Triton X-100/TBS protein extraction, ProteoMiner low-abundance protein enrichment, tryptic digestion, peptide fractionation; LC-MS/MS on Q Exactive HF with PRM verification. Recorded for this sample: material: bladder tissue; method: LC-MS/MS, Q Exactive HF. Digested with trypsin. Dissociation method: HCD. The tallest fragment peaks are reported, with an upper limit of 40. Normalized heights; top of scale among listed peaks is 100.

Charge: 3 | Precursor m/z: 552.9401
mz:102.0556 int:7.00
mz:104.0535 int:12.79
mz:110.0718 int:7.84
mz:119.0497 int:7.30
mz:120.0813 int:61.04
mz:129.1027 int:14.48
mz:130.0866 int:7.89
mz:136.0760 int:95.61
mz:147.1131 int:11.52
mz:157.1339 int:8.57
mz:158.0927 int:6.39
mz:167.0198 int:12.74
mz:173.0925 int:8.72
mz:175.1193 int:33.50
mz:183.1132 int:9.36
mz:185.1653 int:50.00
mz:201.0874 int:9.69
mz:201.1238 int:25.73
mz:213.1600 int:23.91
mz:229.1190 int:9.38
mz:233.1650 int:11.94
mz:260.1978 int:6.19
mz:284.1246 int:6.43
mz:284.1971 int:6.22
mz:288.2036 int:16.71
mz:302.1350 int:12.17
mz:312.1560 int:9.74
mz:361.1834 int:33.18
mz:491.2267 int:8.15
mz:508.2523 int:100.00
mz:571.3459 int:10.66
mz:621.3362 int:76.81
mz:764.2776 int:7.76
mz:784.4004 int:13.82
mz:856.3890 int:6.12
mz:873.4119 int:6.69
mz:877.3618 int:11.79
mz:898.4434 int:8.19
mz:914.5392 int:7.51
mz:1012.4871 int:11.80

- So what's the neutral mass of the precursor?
  By the relation M = (m/z − 1.00728) × 3, M is 1655.798 Da.

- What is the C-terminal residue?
  Arginine, symbol R.

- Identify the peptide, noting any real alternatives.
  IVAETMNNYLFGER, 0.99

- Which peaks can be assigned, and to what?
  102.0556 imm E | 104.0535 imm M | 120.0813 imm F | 136.0760 imm Y | 158.0927 y1-NH3 | 173.0925 int AE-CO | 175.1193 y1 | 185.1653 a2 | 201.0874 int AE | 213.1600 b2 | 284.1246 int AET-H2O | 284.1971 b3 | 302.1350 int AET | 361.1834 y3 | 491.2267 y4-NH3 | 508.2523 y4 | 621.3362 y5 | 784.4004 y6 | 856.3890 b8-NH3 | 873.4119 b8 | 898.4434 y7 | 1012.4871 y8

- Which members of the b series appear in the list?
  b2, b3 and b8.